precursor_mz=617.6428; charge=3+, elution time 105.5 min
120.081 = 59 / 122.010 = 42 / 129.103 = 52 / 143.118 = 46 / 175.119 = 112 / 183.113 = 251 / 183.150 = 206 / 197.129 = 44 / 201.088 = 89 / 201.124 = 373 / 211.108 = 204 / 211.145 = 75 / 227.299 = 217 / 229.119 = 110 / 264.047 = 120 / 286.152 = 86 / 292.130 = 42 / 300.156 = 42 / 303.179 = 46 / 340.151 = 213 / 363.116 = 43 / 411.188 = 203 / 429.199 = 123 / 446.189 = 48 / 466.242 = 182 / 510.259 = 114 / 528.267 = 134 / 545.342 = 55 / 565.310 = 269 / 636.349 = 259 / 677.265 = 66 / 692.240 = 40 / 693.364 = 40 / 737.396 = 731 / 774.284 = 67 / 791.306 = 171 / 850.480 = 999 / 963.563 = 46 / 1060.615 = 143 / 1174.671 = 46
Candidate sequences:
1. EVEAVC[+45.9877]NPIITAVYQR (almost certain, 99%)
PTMs: methylthio (MMTS) blocking on C6
Formula: C80H131N21O25S2
Precursor error: -0.0 ppm
Explained intensity: 85%
Bonds covered: 13 of 15
Fragment annotation: 175.119 [y1+ +R] | 303.179 [y2+ +Q] | 466.242 [y3+ +Y] | 565.310 [y4+ +V] | 636.349 [y5+ +A] | 737.396 [y6+ +T] | 850.480 [y7+ +I] | 963.563 [y8+ +I] | 1060.615 [y9+ +P] | 229.119 [b2+ +EV] | 429.199 [b4+ +EA] | 528.267 [b5+ +V] | 677.265 [b6+ +C[+45.9877]] | 791.306 [b7+ +N] | 286.152 [y2-NH3+] | 211.108 [b2-H2O+] | 340.151 [b3-H2O+] | 411.188 [b4-H2O+] | 510.259 [b5-H2O+] | 774.284 [b7-NH3+] | 201.124 [a2+] | 183.150 [int. PI-CO] | 201.088 [int. EA] | 211.145 [int. PI] | 264.047 [int. C[+45.9877]N] | 292.130 [int. YQ] | 300.156 [int. VEA] | 363.116 [int. VC[+45.9877]N]

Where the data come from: The sample originates from Arabidopsis thaliana. The sample: strain: Col-0; material: seedlings, 7-day-old; extract: streptavidin pull-down of biotinylated proteins, on-bead trypsin digest. Digestion protease: trypsin. The peptide ions were fragmented by HCD; the mass spectrometer was Orbitrap Exploris 480.